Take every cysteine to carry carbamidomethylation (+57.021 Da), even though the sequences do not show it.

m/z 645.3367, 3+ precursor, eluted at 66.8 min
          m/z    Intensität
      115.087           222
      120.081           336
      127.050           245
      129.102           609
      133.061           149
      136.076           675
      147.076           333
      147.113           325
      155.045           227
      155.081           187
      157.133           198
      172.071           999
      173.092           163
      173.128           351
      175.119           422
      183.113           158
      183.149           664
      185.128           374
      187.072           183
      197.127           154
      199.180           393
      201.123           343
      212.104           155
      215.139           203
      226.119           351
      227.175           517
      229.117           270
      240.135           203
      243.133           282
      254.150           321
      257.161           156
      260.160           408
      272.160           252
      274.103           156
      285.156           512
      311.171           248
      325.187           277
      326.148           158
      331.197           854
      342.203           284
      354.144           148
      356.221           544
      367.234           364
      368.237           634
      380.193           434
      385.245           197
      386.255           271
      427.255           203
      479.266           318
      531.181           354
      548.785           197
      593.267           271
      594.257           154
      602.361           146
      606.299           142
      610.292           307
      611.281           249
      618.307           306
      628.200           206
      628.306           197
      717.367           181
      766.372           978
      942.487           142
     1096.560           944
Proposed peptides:
1. GNLAGTNPIPGPQVTADPSK, probability 90%
Mods: none; Chemical formula: C83H136N24O29; Theoretical neutral mass: 1932.9905 Da; Precursor mass error: -1.2 ppm; Share of listed intensity explained: 34%; Cleavages seen: 8 of 19; Precursor neutral mass: 1932.988 Da; Peptide ends: one end was not made by the enzyme
Peak assignments: y1 at 147.113, y3 at 331.197, y6 at 618.307, y9 at 942.487, y11 at 1096.560, y11++ at 548.785, b2 at 172.071, b3 at 285.156, b7 at 628.306, y1-H2O at 129.102, b2-NH3 at 155.045, b7-H2O at 610.292, b7-NH3 at 611.281, a3 at 257.161, VTA-H2O internal at 254.150, VTA internal at 272.160, NPI internal at 325.187, PGPQ internal at 380.193

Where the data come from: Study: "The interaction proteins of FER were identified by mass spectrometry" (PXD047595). Species sampled: Arabidopsis thaliana. The sample: genotype: FER-GFP transgenic; treatment: FER-GFP pull-down. enzyme=trypsin. MS instrument: Q Exactive Plus | fragmentation: HCD.